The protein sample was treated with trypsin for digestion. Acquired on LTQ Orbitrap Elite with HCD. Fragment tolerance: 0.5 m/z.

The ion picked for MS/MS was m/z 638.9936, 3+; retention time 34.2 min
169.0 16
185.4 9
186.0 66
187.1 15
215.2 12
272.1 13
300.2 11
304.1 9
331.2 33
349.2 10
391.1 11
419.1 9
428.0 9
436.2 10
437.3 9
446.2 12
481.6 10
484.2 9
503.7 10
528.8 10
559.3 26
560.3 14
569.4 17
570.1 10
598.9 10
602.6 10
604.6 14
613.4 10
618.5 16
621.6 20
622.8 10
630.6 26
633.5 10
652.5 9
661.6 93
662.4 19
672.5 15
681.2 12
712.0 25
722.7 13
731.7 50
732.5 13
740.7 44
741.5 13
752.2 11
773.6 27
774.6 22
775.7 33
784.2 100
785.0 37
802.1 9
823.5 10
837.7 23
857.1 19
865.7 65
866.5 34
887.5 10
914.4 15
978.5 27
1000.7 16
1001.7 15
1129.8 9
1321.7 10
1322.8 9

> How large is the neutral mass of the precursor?
Neutral mass: 1913.959 Da; formula: (m/z − 1.00728) × 3.

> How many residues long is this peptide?
Peptide length = 18 residues.

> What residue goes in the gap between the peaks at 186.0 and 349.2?
The gap equals 163.2 and corresponds to tyrosine (Y), which has a residue mass of 163.1.

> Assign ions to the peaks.
784.2 = y15^2; 661.6 = y12^2; 186.0 = b2; 865.7 = y16^2; 740.7 = y14^2; 331.2 = y3; 773.6 = y7; 559.3 = y5; 712.0 = y13^2; 569.4 = y10^2; 1000.7 = y9; 169.0 = b2-NH3; 672.5 = y6; 446.2 = y4; 1321.7 = y12; 436.2 = b4; 349.2 = b3; 1322.8 = y12+i; 419.1 = b4-NH3

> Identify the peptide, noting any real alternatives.
ANYSGTPSHNITILDGVR
Match probability: 99%
Alternatives: nothing close

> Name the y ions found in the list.
y3, y4, y5, y6, y7, y9, y10, y12, y13, y14, y15 and y16.

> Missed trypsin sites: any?
Missed sites: 0.

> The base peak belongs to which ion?
m/z 784.2 represents y15^2, namely the last 15 residues (SGTPSHNITILDGVR), charge 2+.